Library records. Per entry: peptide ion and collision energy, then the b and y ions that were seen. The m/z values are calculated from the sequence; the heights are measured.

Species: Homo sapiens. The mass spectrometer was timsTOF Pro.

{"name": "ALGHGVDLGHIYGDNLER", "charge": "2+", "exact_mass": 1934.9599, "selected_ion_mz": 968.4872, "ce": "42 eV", "mzs": [436.23, 531.29, 535.30, 650.33, 763.41, 820.43, 979.48, 1116.54, 1233.64, 1286.65, 1401.68, 1405.69, 1557.77], "intensities": [100, 76, 15, 31, 28, 29, 62, 64, 31, 76, 28, 35, 38], "annotation": ["b5", "y4", "b6", "b7", "b8", "b9", "y8", "y9", "b12", "y11", "y12", "b14", "y14"]}

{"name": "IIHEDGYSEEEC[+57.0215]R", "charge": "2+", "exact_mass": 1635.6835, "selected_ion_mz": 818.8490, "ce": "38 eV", "mzs": [335.15, 364.23, 464.19, 493.28, 593.23, 608.30, 665.33, 722.28, 809.31, 828.39, 915.42, 972.37, 1029.39, 1044.46, 1144.42, 1273.46, 1302.55, 1410.52, 1523.61], "intensities": [55, 100, 32, 46, 35, 52, 6, 32, 49, 25, 18, 34, 25, 6, 34, 20, 14, 25, 5], "annotation": ["y2", "b3", "y3", "b4", "y4", "b5", "b6", "y5", "y6", "b7", "b8", "y7", "y8", "b9", "y9", "y10", "b11", "y11", "y12"]}

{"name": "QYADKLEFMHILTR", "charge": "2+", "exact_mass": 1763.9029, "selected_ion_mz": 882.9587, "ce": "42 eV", "mzs": [292.13, 363.17, 389.25, 478.19, 502.33, 606.29, 639.39, 719.37, 770.43, 848.41, 917.50, 1046.55, 1159.63, 1402.75], "intensities": [77, 100, 33, 53, 72, 61, 16, 44, 36, 9, 19, 24, 19, 37], "annotation": ["b2", "b3", "y3", "b4", "y4", "b5", "y5", "b6", "y6", "b7", "y7", "y8", "y9", "y11"]}

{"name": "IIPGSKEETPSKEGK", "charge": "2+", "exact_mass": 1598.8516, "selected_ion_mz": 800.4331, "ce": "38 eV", "mzs": [204.13, 333.18, 461.27, 548.30, 645.36, 725.42, 746.40, 875.45, 955.51, 1004.49, 1373.69], "intensities": [100, 30, 25, 9, 18, 22, 49, 9, 39, 29, 12], "annotation": ["y2", "y3", "y4", "y5", "y6", "b7", "y7", "y8", "b9", "y9", "y13"]}

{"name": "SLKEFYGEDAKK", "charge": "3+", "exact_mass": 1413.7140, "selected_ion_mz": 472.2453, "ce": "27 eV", "mzs": [201.12, 275.21, 295.66, 324.17, 329.22, 346.24, 405.70, 413.21, 458.26, 461.27, 479.24, 535.25, 543.76, 590.31, 605.33, 607.81, 634.81, 647.34, 664.35, 768.39, 810.40, 825.41, 954.46, 957.47, 1086.51], "intensities": [15, 16, 9, 11, 17, 21, 8, 2, 29, 51, 10, 12, 26, 30, 54, 18, 10, 100, 13, 7, 15, 9, 5, 19, 9], "annotation": ["b2", "y2", "y5++", "y6++", "b3", "y3", "y7++", "b7++", "b4", "y4", "y8++", "b9++", "y9++", "y5", "b5", "y10++", "b11++", "y6", "y11++", "b6", "y7", "b7", "b8", "y8", "y9"]}

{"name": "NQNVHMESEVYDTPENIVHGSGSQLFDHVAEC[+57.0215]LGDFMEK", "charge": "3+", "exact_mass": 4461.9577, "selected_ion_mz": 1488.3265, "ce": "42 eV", "mzs": [554.26, 593.28, 853.36, 1168.51, 1458.67], "intensities": [43, 100, 36, 36, 100], "annotation": ["y4", "b5", "b7", "b10", "y26++"]}